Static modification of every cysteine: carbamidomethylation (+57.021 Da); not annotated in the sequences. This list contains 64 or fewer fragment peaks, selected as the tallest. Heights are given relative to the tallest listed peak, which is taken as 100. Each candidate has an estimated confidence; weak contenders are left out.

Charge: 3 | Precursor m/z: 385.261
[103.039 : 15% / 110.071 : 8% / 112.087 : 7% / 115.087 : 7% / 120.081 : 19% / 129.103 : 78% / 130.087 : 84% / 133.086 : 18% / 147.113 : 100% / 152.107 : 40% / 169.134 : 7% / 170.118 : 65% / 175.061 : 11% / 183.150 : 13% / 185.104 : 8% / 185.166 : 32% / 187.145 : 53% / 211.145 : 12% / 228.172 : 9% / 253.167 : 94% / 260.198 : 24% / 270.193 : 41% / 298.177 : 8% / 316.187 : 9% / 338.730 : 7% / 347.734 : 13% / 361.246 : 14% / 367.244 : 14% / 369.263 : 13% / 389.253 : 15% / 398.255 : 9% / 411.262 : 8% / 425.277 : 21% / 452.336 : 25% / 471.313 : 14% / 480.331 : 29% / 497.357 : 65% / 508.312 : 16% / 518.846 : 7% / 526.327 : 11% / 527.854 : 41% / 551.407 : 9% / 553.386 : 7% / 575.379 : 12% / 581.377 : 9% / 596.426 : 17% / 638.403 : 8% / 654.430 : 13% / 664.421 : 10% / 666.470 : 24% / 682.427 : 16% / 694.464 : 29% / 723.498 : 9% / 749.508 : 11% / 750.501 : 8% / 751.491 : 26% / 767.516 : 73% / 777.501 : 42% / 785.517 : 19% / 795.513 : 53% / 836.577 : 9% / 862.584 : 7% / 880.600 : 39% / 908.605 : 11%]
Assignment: VLRPLK[+86.0368]TIK (confidence 90%)
Mods: hydroxyisobutyrylation on K6; Molecular formula: C54H100N14O13; Calculated monoisotopic mass: 1152.7594 Da; Bonds covered: 7 of 8
Peak assignments: [(112.087, "imm R-NH3"), (129.103, "y1-H2O"), (130.087, "y1-NH3"), (147.113, "y1"), (185.166, "a2"), (260.198, "y2"), (361.246, "y3"), (367.244, "LRP internal"), (369.263, "b3"), (425.277, "PLK[+86.0368] internal"), (471.313, "y7²⁺"), (480.331, "LRPL internal"), (518.846, "y8-H2O²⁺"), (526.327, "PLK[+86.0368]T internal"), (527.854, "y8²⁺"), (575.379, "y4"), (581.377, "RPLK[+86.0368] internal"), (785.517, "y6")]

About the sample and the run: Sample: Mus musculus. Enzyme used for proteolysis: trypsin. Recorded with HCD fragmentation (instrument: Q Exactive Plus).